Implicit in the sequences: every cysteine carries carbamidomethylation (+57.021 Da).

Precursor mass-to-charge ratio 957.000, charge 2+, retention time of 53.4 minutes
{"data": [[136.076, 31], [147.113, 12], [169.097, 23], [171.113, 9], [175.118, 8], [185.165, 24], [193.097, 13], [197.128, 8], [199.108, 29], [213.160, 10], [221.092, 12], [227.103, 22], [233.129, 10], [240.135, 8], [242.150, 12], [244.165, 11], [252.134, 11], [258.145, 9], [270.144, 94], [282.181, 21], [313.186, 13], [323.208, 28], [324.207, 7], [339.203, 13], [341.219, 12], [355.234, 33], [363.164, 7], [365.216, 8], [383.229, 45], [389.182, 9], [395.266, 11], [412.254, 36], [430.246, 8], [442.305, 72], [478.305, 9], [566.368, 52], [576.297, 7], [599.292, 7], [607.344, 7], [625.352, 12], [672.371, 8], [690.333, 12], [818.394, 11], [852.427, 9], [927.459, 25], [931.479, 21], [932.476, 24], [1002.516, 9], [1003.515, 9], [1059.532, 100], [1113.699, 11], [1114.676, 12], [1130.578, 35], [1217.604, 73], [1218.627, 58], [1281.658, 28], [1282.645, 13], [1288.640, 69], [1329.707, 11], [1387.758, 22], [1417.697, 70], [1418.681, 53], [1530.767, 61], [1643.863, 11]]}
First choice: TPAILEASAGAIQNLCAGR (prob. 99%)
Elemental formula: C80H137N25O27S | Calculated mass: 1911.9836 Da
Peaks accounted for:
y10 1059.53
b3 270.14
y12 1217.60
y14 1417.70
y13 1288.64
y15 1530.77
b4 383.23
y11 1130.58
a4 355.23
b2 199.11
y8 13C 932.48
int. PA 169.10
y8 931.48
int. PAI 282.18
int. AIQ 313.19
y6 690.33
b6 625.35
a3 242.15
y7 818.39
y16 1643.86
int. PAIL 395.27
b3-H2O 252.13
y9 1002.52
y9 13C 1003.52
b5-H2O 478.31
a2 171.11
y1 175.12
b4-H2O 365.22
y5 576.30
b6-H2O 607.34

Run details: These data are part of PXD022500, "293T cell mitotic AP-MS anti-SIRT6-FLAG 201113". The sample originates from Homo sapiens. Experimental condition: strain: HEK293T; material: cells; treatment: paclitaxel (mitotic arrest); time: mitosis; medium: DMEM with 10% fetal bovine serum; extract: anti-FLAG immunoprecipitation, in-gel digest. The protein sample was treated with trypsin for digestion. Precursors were fragmented using HCD; instrument: Q Exactive HF.